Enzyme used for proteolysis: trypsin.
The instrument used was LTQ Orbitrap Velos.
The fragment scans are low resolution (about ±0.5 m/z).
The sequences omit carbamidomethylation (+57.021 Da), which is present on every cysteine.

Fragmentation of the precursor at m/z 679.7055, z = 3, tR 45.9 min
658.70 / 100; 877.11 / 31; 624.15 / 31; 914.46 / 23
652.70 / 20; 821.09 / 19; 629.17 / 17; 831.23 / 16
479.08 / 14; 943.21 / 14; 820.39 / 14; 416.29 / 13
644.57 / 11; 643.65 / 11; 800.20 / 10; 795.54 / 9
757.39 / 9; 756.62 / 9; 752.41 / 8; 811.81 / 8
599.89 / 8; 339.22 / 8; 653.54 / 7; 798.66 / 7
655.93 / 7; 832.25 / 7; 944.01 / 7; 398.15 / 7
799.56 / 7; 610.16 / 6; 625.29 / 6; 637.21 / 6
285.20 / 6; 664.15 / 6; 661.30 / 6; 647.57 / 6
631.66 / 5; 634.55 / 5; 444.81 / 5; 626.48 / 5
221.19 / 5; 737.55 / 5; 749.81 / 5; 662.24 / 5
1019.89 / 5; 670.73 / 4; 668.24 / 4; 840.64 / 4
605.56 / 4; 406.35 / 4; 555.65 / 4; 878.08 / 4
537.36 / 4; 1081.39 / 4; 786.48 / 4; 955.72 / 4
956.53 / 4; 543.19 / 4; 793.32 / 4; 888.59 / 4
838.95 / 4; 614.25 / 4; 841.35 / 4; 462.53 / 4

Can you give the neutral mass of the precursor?
The m/z less the proton mass (1.00728), all multiplied by 3, is 2036.095 Da.

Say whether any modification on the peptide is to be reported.
Yes, as follows: oxidation on M1.

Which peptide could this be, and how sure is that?
1. M(ox)HIKSIILEGFKSYAQR - 99%

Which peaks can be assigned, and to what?
877.11 → y15 2+
624.15 → y5
479.08 → y8 2+
820.39 → y14 2+
643.65 → b11 2+
756.62 → y13 2+
752.41 → y6
599.89 → y10 2+
398.15 → b3
625.29 → y5 iso1
537.36 → y4

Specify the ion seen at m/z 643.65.
m/z 643.65 is b11 2+: the first 11 residues (MHIKSIILEGF), charge 2+.

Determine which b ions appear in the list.
b3 and b11.

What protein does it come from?
Structural maintenance of chromosomes protein 2 (SMC2, O95347), residues 1 to 17.